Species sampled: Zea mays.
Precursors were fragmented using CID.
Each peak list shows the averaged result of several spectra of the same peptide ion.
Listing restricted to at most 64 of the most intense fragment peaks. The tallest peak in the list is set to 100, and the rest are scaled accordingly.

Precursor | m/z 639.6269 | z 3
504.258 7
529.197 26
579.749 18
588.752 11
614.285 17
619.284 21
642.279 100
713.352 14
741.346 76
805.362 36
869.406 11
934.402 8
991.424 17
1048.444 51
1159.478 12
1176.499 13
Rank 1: HFEDLVQGGEWDEVEK [secure, 99%]
Modifications: none
Formula: C85H121N21O30
Order not fixed by the main ion series: H1-D4, E13-K16
Fragment matches:
| m/z | ion |
|---|---|
| 504.258 | y4 |
| 529.197 | b4 |
| 579.749 | y10-H2O++ |
| 588.752 | y10++ |
| 614.285 | a5 |
| 619.284 | y5 |
| 642.279 | b5 |
| 713.352 | a6 |
| 741.346 | b6 |
| 805.362 | y6 |
| 869.406 | b7 |
| 934.402 | y7 |
| 991.424 | y8 |
| 1048.444 | y9 |
| 1159.478 | y10-NH3 |
| 1176.499 | y10 |